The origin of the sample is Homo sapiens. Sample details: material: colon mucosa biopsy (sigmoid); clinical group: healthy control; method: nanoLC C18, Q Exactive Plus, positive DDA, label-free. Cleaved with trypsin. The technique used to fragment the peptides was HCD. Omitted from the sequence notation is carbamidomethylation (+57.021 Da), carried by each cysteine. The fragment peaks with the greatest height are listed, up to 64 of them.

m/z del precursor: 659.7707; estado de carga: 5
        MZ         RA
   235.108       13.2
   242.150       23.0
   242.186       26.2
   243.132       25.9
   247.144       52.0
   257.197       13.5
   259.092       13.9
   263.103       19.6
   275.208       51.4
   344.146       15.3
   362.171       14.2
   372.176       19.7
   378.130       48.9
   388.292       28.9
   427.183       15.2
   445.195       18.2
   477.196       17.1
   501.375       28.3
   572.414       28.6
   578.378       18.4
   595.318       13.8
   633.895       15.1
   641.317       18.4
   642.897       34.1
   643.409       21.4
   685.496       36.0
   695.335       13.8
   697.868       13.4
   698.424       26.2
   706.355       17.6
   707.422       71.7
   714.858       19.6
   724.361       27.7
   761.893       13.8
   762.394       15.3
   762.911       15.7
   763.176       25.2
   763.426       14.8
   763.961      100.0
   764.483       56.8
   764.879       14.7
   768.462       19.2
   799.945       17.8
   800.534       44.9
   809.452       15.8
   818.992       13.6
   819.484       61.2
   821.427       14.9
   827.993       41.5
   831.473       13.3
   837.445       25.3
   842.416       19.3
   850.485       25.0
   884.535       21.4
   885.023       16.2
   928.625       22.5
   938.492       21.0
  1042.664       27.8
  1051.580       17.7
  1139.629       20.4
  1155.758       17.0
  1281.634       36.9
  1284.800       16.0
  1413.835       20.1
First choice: VFDDLTLHKTDLEIQIEELNKDLALLKK (99%)
Modifications: none
Formula: C149H248N36O47
Calculated mass: 3293.8123 Da
Taxon: Homo sapiens
Order not fixed by the main ion series: V1-F2, L5-E13
Peak assignments: y(13)++ at 763.961, y(12)++ at 707.422, y(14)-NH3++ at 819.484, b(2)+ at 247.144, y(2)+ at 275.208, int. FDD at 378.130, y(7)+ at 800.534, y(14)++ at 827.993, y(6)+ at 685.496, y(11)++ at 642.897, y(3)+ at 388.292, y(5)+ at 572.414, y(4)+ at 501.375, y(9)+ at 1042.664, int. LK at 242.186, int. LE at 243.132, int. IQ at 242.150, y(8)+ at 928.625, y(15)++ at 884.535, y(12)+ at 1413.835, int. IEE at 372.176, int. FD at 263.103, y(10)++ at 578.378, int. DDLT at 445.195, b(4)+ at 477.196, y(10)+ at 1155.758, y(11)+ at 1284.800, int. DDL at 344.146, y(11)-H2O++ at 633.895, b(3)+ at 362.171, int. EE at 259.092, y(14)-H2O++ at 818.992, y(2)-H2O+ at 257.197, int. FD-CO at 235.108